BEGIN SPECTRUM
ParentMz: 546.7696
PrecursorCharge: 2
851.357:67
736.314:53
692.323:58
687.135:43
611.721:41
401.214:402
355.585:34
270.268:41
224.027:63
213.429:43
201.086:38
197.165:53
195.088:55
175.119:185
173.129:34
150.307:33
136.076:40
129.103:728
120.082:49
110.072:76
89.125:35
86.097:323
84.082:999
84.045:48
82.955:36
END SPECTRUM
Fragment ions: 175.119 [y1] | 401.214 [y3] | 736.314 [y6] | 851.357 [y7] | 692.323 [b6] | 84.045 [immonium E-H2O] | 84.082 [immonium K-NH3] | 86.097 [immonium L/I] | 136.076 [immonium Y]
Leading candidate: KLDGYDPER (near certain, 99%)
Precursor error: -0.1 ppm
Protein: serine--tRNA ligase (SMACR_07013, A0A8S8ZA81)
Neutral mass: 1091.525 Da
Residues the ladder does not order: K1-L2, G4-D6, P7-E8

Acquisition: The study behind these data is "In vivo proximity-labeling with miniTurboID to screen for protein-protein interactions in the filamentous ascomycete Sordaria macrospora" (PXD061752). The sample derives from Sordaria macrospora. Sample conditions: material: mycelium, biotin affinity-enriched proteins; medium: Biomalt maize medium. Proteolysis was carried out with trypsin. The measurements were made on Q Exactive HF. Fragment m/z values are singly charged equivalents where a charge could be assigned, and as recorded otherwise.